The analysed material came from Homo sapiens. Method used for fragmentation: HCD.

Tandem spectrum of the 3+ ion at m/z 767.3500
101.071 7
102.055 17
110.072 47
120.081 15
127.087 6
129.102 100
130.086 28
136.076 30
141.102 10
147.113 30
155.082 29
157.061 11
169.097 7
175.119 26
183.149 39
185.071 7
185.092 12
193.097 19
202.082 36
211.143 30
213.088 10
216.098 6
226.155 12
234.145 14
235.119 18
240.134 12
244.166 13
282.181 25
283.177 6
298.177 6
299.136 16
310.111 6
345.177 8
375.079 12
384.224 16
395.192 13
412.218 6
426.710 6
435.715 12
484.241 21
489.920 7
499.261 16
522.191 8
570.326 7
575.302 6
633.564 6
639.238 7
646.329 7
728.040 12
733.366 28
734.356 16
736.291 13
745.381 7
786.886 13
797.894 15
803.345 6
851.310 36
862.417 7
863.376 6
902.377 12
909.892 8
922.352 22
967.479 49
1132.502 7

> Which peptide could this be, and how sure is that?
- SNPLAPDGHDVDDPHSFHQSK (confident)

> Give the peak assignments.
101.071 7 Imm-Q
102.055 17 unknown
110.072 47 Imm-H
120.081 15 Imm-F
127.087 6 unknown
129.102 100 y1-H2O
130.086 28 y1-NH3
136.076 30 unknown
141.102 10 unknown
147.113 30 y1
155.082 29 unknown
157.061 11 unknown
169.097 7 unknown
175.119 26 unknown
183.149 39 unknown
185.071 7 unknown
185.092 12 unknown
193.097 19 unknown
202.082 36 b2
211.143 30 unknown
213.088 10 unknown
216.098 6 unknown
226.155 12 unknown
234.145 14 y2
235.119 18 unknown
240.134 12 unknown
244.166 13 unknown
282.181 25 int PLA
283.177 6 unknown
298.177 6 unknown
299.136 16 b3
310.111 6 unknown
345.177 8 y3-NH3
375.079 12 unknown
384.224 16 a4
395.192 13 b4-NH3
412.218 6 b4
426.710 6 y7-H2O++
435.715 12 y7++
484.241 21 y8++
489.920 7 unknown
499.261 16 y4
522.191 8 int PDGHD
570.326 7 unknown
575.302 6 unknown
633.564 6 unknown
639.238 7 unknown
646.329 7 y5
728.040 12 unknown
733.366 28 y6
734.356 16 b8-H2O
736.291 13 unknown
745.381 7 unknown
786.886 13 unknown
797.894 15 unknown
803.345 6 y14++
851.310 36 unknown
862.417 7 unknown
863.376 6 unknown
902.377 12 unknown
909.892 8 unknown
922.352 22 unknown
967.479 49 y8
1132.502 7 unknown